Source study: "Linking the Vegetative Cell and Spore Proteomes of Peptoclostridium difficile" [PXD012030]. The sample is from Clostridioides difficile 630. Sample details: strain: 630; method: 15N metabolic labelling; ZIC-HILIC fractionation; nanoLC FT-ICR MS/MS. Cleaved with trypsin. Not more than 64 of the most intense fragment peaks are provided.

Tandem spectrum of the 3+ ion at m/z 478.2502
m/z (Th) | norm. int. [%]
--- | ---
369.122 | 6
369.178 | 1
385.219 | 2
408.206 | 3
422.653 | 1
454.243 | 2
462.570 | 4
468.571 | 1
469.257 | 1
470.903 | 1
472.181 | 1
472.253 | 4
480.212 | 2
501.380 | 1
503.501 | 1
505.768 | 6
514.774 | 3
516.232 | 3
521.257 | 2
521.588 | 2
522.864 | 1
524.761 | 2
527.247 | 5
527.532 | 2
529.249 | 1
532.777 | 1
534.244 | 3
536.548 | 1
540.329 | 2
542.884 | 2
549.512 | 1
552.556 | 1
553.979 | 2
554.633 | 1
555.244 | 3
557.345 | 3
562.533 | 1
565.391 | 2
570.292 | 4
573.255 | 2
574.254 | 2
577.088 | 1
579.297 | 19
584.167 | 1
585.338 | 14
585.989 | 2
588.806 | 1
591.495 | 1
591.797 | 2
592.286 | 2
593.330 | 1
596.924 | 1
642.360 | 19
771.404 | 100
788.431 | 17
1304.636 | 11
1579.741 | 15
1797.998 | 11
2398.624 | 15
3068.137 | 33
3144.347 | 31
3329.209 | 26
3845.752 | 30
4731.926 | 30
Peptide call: RVESLGEKEEEK [99%]
Modified residues: none
Chemical formula: C59H101N17O24
Calculated mass: 1431.7205 Da
Precursor mass error: +5.7 ppm
Matched intensity: 39%
Cleavages seen: 8 of 11
Measured neutral mass: 1431.729 Da
Stretches of unproven order: R1-E3, E11-K12
Labelled peaks: [(534.24, "y4"), (524.76, "y9++"), (385.22, "b3"), (472.25, "b4"), (585.34, "b5"), (642.36, "b6"), (771.40, "b7"), (514.77, "b9++"), (579.30, "b10++"), (516.23, "y4-H2O"), (454.24, "b4-H2O"), (505.77, "b9-H2O++"), (570.29, "b10-H2O++"), (557.35, "a5")]